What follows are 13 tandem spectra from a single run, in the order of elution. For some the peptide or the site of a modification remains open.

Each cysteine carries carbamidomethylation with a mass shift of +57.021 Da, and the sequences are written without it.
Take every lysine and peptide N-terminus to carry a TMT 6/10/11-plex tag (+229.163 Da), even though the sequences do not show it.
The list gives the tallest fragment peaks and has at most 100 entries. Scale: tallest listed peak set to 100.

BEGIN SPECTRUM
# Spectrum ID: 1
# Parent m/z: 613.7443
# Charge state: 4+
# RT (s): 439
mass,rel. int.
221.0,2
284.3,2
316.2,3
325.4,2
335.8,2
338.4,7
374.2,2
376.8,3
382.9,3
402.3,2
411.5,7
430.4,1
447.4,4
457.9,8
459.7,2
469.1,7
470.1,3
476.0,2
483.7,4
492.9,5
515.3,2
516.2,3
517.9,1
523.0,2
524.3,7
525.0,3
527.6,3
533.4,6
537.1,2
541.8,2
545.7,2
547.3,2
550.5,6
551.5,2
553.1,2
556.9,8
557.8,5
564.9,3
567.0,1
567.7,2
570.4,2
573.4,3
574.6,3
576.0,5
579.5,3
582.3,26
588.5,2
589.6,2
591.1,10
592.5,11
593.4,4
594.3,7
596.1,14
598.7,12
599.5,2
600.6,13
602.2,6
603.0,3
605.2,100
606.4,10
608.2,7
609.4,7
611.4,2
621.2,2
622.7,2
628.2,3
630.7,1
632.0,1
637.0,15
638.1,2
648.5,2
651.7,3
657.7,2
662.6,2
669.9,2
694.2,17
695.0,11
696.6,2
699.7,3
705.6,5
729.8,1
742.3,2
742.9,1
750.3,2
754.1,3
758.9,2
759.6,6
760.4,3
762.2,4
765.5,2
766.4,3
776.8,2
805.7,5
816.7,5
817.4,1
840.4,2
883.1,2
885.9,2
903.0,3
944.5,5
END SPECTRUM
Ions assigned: b6++ (457.9), y10++ (591.1), b9++ (637.0), b10++ (694.2)
Possible identities:
- VQGREDENDDEDGDSGEYR, carrying a calcium ion in place of two protons (+37.947 Da) at an undetermined site 0.90
Observed mass: 2450.948 Da

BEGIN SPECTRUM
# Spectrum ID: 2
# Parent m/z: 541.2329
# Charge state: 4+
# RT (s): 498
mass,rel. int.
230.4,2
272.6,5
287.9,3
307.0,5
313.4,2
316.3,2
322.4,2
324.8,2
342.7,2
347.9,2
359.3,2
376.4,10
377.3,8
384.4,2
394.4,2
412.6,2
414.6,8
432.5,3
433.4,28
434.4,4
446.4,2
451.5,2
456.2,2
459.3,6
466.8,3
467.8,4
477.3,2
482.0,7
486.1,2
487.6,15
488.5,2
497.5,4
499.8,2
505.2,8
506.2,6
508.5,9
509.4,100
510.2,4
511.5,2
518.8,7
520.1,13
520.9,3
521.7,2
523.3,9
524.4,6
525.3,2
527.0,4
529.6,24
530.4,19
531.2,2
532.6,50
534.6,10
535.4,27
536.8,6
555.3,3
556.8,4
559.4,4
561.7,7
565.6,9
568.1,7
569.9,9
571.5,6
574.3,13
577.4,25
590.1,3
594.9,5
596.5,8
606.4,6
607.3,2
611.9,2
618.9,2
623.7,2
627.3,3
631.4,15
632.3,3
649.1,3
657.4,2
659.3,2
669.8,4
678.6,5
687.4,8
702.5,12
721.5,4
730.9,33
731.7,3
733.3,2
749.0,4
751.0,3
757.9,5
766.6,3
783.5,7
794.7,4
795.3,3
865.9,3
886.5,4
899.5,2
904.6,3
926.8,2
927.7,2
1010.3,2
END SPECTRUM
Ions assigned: y1+ (376.4), y2+ (433.4), y2+ isotope (434.4), b2+ (459.3), b8-H2O++ (508.5), y9++ (565.6), b3+ (574.3), b4+ (631.4), b4+ isotope (632.3), y11++ (687.4), b5+ (702.5), y12++ (730.9)
Possible identities:
- DNDGASDEAEEGGSQGK, carrying a calcium ion in place of two protons (+37.947 Da) at an undetermined site 0.90
Observed mass: 2160.902 Da

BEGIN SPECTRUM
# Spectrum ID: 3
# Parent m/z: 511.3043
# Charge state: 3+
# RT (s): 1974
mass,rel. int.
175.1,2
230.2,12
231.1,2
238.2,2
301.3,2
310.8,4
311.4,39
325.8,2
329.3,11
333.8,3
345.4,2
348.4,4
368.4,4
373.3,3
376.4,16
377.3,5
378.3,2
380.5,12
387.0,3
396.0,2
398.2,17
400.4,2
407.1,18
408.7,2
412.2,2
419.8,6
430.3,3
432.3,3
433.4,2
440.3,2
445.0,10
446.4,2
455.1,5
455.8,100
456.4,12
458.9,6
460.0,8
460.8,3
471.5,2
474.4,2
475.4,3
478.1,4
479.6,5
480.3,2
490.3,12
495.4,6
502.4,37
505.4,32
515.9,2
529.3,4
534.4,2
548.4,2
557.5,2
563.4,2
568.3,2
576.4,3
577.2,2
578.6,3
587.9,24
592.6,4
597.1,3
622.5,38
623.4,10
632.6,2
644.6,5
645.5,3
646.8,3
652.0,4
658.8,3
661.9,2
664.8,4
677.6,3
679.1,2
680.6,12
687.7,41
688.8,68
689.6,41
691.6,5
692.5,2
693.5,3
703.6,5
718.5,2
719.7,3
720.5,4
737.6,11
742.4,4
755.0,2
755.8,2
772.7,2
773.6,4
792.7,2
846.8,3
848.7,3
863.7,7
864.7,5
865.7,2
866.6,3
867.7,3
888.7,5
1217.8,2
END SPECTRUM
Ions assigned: y1+ (376.4), y1+ isotope (377.3), y4++ (380.5), y5++ (445.0), b4++ (455.8), y2+ (475.4), precursor-H2O+++ (505.4), b5++ (529.3), y3+ (622.5), y3+ isotope (623.4), b2+ (644.6), b2+ isotope (645.5), b3+ (773.6), y5+ (888.7)
Possible identities:
- KGEDFVK, carrying a sodium ion in place of a proton (+21.982 Da) at an undetermined site 0.90
Observed mass: 1530.891 Da

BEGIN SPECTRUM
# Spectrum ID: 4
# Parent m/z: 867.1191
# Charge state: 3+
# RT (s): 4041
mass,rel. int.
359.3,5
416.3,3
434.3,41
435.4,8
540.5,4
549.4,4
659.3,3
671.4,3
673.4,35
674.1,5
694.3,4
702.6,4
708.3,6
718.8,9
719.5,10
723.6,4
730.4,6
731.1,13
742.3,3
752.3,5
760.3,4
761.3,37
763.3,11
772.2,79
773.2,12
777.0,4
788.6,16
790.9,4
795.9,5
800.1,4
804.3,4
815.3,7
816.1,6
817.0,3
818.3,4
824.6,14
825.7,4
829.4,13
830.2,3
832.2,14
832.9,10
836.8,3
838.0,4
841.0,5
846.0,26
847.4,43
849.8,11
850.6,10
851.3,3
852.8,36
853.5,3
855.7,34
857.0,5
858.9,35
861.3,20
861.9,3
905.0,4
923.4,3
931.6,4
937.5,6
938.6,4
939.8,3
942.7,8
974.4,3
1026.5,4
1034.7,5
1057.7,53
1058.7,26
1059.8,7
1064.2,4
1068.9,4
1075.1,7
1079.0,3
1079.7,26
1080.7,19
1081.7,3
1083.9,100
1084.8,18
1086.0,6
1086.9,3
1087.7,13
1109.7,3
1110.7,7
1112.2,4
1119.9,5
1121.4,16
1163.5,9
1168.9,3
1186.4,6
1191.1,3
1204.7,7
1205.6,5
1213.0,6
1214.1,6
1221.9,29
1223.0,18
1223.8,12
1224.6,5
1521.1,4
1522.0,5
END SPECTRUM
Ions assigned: -
Possible identities: unassigned
Observed mass: 2598.335 Da

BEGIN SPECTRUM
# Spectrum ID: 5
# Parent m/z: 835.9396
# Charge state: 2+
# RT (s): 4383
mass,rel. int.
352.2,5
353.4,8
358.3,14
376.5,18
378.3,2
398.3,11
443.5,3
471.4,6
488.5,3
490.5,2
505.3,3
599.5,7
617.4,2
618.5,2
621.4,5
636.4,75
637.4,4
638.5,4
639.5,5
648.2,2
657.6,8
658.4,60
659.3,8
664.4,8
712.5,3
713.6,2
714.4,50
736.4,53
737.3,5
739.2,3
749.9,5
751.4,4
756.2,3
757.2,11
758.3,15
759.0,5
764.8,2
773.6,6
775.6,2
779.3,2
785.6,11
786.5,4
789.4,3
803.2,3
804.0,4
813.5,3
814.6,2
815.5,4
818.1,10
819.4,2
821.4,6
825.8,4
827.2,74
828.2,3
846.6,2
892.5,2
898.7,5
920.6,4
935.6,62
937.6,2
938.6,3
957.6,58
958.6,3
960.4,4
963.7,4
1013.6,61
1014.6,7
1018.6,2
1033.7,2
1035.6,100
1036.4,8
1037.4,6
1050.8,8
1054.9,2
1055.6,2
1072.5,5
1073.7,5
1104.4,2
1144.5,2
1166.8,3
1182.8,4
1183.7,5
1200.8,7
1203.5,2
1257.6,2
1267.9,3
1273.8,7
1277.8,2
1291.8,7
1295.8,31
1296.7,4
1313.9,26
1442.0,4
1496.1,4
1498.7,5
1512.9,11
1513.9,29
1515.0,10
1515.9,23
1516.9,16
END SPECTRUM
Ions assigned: b1+ (358.3), y1+ (376.5), a2+ (443.5), b2+ (471.4), y2+ (505.3), b3+ (599.5), y3+ (636.4), y3+ isotope (637.4), b4+ (714.4), y4+ (773.6), b5+ (785.6), b5+ isotope (786.5), precursor-H2O++ (827.2), b6+ (898.7), y6+ (957.6), y6+ isotope (958.6), b7-NH3+ (1018.6), b7+ (1035.6), b7+ isotope (1036.4), y7-NH3+ (1055.6), y7+ (1072.5), y8-NH3+ (1183.7), b9+ (1295.8), y9+ (1313.9)
Possible identities:
- QIQDAIDMEK + a sodium ion in place of a proton (+21.982 Da) (site open) 0.90
Observed mass: 1669.865 Da

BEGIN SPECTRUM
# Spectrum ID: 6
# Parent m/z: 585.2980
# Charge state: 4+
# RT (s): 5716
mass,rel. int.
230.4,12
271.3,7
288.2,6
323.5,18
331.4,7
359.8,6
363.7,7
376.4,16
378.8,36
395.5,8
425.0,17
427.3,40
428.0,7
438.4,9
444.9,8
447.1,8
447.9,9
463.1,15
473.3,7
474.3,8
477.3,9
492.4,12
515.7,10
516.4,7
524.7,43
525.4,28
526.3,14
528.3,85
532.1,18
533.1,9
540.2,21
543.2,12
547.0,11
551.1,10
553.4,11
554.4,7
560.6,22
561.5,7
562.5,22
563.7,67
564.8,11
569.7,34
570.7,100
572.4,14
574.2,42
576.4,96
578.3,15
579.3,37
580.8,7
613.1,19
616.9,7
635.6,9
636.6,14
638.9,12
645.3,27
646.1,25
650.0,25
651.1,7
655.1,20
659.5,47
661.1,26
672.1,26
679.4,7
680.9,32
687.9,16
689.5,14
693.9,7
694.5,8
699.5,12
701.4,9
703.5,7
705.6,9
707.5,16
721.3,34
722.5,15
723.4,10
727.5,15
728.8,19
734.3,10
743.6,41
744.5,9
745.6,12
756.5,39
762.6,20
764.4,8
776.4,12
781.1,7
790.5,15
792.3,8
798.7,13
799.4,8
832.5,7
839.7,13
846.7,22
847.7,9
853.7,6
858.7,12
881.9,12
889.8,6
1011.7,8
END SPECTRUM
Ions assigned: b1+ (331.4), y1+ (376.4), y4++ (378.8), y5++ (427.3), b8-H2O++ (524.7), b3+ or y7++ (560.6), y2+ (562.5), y3+ (659.5), y10++ (687.9), b11++ (693.9), b12++ (743.6), y4+ (756.5), b5+ (762.6), b13++ (792.3), y13++ (839.7), y5+ (853.7)
Possible identities:
- TQTTTMATGPEVPPPWK with a calcium ion in place of two protons (+37.947 Da) (unlocalised) 0.90
Observed mass: 2337.163 Da

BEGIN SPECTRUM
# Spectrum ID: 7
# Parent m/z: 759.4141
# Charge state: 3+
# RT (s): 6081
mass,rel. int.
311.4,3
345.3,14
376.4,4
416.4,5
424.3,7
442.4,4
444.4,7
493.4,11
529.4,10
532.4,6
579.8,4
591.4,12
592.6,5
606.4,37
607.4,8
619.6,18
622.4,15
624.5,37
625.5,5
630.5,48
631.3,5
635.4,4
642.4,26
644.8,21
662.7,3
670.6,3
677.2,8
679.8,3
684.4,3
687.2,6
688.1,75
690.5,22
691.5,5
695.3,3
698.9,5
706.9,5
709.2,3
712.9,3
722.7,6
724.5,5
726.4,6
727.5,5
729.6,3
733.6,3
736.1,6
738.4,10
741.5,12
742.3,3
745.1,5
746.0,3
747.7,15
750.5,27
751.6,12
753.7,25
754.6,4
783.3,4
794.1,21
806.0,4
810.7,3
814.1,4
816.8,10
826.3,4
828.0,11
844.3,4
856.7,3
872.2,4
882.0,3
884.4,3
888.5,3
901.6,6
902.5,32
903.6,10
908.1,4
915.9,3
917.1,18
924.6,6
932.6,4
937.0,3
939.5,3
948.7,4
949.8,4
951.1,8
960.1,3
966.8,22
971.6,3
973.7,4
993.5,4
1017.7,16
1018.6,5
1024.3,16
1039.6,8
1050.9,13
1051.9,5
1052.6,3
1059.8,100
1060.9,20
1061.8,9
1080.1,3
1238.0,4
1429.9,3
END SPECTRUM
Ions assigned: b1+ (345.3), y1+ (376.4), a2+ (416.4), b2+ (444.4), b3+ (591.4), y6++ (619.6), y3+ (622.4), y12+++ (644.8), y7++ (677.2), b4+ (690.5), b4+ isotope (691.5), y4-H2O+ (733.6), y4+ (751.6), precursor-H2O+++ (753.7), y9++ (794.1), b10++ (828.0), b11++ (901.6), y11++ (917.1), b6+ (924.6), b12++ (951.1), y12++ (966.8), b7+ (1039.6), y6+ (1238.0)
Possible identities:
- DVFVPDDKEEFVK plus a sodium ion in place of a proton (+21.982 Da), site not determined 0.90
Observed mass: 2275.220 Da

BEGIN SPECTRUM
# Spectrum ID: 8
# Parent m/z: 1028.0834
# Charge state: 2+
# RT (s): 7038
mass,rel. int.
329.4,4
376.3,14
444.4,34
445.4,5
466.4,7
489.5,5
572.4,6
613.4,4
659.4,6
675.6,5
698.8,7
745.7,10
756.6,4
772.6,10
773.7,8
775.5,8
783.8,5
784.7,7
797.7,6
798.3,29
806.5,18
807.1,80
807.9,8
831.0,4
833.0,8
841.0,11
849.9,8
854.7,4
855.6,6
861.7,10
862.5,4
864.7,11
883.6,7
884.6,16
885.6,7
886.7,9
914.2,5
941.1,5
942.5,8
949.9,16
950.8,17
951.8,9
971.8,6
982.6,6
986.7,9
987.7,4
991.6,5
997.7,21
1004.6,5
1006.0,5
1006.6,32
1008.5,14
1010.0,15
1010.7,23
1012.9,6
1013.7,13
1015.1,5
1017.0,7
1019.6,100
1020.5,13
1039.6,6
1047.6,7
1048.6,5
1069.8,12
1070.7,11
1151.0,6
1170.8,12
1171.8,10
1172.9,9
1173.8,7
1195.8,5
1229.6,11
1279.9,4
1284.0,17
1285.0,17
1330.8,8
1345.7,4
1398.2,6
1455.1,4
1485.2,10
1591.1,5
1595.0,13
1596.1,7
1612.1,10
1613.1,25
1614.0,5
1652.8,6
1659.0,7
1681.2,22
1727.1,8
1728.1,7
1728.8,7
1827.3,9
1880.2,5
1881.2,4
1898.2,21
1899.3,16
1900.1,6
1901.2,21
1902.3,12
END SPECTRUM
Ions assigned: b1+ (329.4), y1+ (376.3), b2+ (444.4), b2+ isotope (445.4), y2+ (489.5), b3+ (572.4), b4+ (659.4), y4+ (675.6), y5-H2O+ (756.6), b5+ (772.6), y13++ (806.5), y6+ (861.7), y6+ isotope (862.5), b7+ (986.7), b7+ isotope (987.7), y8+ (1069.8), y9+ (1170.8), y9+ isotope (1171.8), y10+ (1284.0), y10+ isotope (1285.0), y13-NH3+ (1595.0), y13-NH3+ isotope (1596.1), y13+ (1612.1), y14+ (1727.1), y14+ isotope (1728.1)
Possible identities:
- VDQSILTGESVSVIK, carrying a sodium ion in place of a proton (+21.982 Da) at an undetermined site 0.90
Observed mass: 2054.152 Da

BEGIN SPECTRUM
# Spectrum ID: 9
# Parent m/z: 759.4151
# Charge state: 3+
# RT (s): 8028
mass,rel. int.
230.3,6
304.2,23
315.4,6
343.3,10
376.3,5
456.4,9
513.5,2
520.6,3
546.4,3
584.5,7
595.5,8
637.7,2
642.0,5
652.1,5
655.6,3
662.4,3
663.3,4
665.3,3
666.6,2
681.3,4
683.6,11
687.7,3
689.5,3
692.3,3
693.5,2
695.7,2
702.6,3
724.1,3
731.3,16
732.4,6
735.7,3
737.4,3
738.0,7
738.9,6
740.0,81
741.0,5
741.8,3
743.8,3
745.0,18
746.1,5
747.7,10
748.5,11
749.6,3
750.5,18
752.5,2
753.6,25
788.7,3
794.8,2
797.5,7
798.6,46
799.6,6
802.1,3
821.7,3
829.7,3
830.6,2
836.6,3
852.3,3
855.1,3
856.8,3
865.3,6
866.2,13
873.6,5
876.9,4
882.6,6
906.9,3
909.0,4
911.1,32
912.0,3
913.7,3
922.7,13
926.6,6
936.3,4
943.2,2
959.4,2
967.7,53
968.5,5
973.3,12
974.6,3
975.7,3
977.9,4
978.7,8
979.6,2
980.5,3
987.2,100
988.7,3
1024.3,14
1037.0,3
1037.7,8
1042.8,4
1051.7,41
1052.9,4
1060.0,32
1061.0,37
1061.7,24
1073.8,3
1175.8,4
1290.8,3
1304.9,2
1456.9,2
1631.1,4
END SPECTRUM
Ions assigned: -
Possible identities: not identified
Observed mass: 2275.223 Da

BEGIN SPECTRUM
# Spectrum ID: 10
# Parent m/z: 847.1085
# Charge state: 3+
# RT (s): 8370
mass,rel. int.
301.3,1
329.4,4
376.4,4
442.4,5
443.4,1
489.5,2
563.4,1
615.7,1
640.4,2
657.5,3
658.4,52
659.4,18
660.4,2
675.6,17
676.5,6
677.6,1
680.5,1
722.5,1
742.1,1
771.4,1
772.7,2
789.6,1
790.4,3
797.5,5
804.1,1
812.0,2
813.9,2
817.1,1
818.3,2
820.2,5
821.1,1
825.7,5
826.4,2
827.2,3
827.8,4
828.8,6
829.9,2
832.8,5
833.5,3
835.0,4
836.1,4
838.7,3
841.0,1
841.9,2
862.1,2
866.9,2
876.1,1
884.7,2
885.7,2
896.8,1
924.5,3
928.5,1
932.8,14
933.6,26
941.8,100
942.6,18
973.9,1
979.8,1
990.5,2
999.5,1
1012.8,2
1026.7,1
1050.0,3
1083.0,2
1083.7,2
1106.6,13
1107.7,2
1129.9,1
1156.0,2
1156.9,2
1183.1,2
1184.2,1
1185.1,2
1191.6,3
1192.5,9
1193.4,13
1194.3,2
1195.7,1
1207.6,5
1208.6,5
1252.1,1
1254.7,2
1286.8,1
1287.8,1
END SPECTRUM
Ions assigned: b1+ (329.4), y1+ (376.4), b2+ (442.4), b2+ isotope (443.4), y3-H2O+ (657.5), b4+ (658.4), b4+ isotope (659.4), y3+ (675.6), y3+ isotope (676.5), y11++ (828.8), y13-H2O++ or b14++ (932.8), y13++ (941.8), b7+ (1012.8)
Possible identities:
- VITDPEQLQTCNVDWLK, carrying a sodium ion in place of a proton (+21.982 Da) at an undetermined site 0.90
Observed mass: 2538.304 Da

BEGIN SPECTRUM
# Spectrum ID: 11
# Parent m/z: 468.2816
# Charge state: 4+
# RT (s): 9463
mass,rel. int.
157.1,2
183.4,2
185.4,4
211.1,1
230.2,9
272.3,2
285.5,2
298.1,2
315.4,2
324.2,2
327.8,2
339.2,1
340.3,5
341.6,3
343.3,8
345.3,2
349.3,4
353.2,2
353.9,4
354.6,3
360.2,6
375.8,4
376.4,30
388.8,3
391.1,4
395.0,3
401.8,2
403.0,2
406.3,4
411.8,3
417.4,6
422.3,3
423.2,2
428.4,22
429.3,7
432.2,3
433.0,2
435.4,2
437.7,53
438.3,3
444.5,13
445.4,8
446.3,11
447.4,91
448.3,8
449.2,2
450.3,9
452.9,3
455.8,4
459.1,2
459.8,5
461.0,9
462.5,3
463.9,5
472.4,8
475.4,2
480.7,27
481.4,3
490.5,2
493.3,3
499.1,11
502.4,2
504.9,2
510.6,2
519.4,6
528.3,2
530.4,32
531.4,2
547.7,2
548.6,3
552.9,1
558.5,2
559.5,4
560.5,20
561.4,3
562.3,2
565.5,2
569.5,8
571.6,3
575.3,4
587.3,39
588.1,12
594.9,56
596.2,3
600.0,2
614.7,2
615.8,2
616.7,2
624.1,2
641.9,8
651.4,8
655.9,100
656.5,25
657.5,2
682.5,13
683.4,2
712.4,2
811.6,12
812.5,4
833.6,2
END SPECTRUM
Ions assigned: -
Possible identities: no confident match
Observed mass: 1869.097 Da

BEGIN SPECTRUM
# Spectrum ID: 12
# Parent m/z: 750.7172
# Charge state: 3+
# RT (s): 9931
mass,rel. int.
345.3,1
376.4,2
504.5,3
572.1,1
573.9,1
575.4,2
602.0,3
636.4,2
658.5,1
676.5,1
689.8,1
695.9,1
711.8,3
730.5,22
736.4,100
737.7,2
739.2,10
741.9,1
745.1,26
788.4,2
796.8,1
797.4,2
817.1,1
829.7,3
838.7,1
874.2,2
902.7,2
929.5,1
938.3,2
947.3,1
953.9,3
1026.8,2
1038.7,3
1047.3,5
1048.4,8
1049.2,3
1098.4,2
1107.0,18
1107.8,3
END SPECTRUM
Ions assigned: -
Possible identities: unknown
Observed mass: 2249.130 Da

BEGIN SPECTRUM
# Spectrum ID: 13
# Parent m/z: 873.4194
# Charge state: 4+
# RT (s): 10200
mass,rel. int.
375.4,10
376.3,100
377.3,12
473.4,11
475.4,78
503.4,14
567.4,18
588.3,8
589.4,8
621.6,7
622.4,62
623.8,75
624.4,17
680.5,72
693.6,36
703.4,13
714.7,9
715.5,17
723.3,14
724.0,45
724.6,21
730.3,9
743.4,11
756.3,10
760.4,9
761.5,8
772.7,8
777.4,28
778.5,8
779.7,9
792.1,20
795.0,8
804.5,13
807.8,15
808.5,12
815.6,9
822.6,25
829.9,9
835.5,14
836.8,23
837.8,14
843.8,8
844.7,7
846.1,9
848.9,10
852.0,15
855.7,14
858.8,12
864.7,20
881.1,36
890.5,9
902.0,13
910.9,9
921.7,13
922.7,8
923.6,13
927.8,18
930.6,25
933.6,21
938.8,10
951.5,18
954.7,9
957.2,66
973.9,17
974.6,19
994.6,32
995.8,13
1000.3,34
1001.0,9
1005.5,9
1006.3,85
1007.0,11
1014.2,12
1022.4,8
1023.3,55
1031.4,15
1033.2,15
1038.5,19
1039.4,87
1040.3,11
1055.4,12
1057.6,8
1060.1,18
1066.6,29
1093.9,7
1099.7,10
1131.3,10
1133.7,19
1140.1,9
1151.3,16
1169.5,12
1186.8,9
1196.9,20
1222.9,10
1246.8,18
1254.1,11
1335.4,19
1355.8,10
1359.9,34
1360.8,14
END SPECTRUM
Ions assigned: y1+ (376.3), y1+ isotope (377.3), y2+ (475.4), y3+ (622.4), b10++ (680.5), y4+ (693.6), b11++ (724.0), b5+ (777.4), b5+ isotope (778.5), y5+ (822.6), b14++ (881.1), y14++ (930.6), b15++ (938.8), b16++ (973.9), y15++ (994.6), b7+ (1005.5), b17-H2O++ (1022.4), y16++ (1023.3), y17-H2O++ (1057.6), b18++ (1060.1), y17++ (1066.6), y7+ (1099.7), b8+ (1133.7), b19++ (1140.1), b20++ (1196.9), b22++ (1335.4), b10+ (1359.9), b10+ isotope (1360.8)
Possible identities:
- MSEAEVEQLLSGQEDAN[Deamidated]GCINYEAFVK 0.90
Monoisotopic mass: 3489.6685 Da | Observed mass: 3489.648 Da

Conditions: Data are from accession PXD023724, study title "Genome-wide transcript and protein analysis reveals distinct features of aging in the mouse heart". Sampled organism(s): Mus musculus. Sample details: strain: Diversity Outbred; material: heart; mixed in run: 10 mice of ages 6, 12 and 18 months, both sexes. The enzyme used for digestion was trypsin. The fragmentation method was CID, and the measurements were made on Orbitrap Fusion. Fragment tolerance: 0.5 m/z.